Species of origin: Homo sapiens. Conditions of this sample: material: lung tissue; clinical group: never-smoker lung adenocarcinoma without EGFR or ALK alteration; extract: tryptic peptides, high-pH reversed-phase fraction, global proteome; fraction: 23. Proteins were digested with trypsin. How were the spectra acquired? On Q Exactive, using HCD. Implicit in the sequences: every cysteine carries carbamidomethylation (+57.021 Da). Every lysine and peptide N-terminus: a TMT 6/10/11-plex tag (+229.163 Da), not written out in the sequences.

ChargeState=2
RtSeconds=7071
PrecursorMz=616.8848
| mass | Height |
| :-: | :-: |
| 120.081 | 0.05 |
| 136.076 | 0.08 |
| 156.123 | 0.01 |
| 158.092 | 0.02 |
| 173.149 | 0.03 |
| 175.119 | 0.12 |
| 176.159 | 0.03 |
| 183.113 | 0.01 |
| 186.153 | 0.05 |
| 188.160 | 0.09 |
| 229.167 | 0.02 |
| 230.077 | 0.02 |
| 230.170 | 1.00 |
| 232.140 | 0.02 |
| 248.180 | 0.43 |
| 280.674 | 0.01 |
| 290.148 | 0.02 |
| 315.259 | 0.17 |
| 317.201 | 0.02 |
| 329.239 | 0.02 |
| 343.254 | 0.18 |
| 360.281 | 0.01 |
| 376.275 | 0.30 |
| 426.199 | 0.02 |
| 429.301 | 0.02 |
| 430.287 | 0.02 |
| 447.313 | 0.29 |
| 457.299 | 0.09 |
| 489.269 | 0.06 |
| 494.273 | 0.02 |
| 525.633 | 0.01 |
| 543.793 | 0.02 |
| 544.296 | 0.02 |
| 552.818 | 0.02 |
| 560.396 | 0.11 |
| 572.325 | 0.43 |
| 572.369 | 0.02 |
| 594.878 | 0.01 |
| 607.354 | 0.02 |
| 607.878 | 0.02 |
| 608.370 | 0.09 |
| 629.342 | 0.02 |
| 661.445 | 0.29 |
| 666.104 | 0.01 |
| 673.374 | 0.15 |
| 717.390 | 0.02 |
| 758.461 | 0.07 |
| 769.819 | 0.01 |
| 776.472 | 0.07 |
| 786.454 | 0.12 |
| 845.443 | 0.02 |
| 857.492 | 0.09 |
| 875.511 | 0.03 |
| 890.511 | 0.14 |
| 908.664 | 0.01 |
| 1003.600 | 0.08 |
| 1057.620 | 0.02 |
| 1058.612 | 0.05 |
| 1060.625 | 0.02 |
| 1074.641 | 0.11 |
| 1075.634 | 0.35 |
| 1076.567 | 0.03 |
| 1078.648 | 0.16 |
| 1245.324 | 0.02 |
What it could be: {"INDTIAK": "possible, 50%", "LNDTLAK": "possible, 50%"}
I/L variants: identical fragment masses.
Observed mass: 1231.755 Da
Peaks accounted for (top candidate):
230.077 int ND
230.170 whole tag
315.259 a(1)
343.254 b(1)
376.275 y(1)
429.301 a(2)
430.287 y(2)-NH3
447.313 y(2)
457.299 b(2)
560.396 y(3)
572.325 b(3)
607.878 precursor-H2O++
608.370 precursor-NH3++
661.445 y(4)
673.374 b(4)
758.461 y(5)-H2O
776.472 y(5)
786.454 b(5)
857.492 b(6)
890.511 y(6)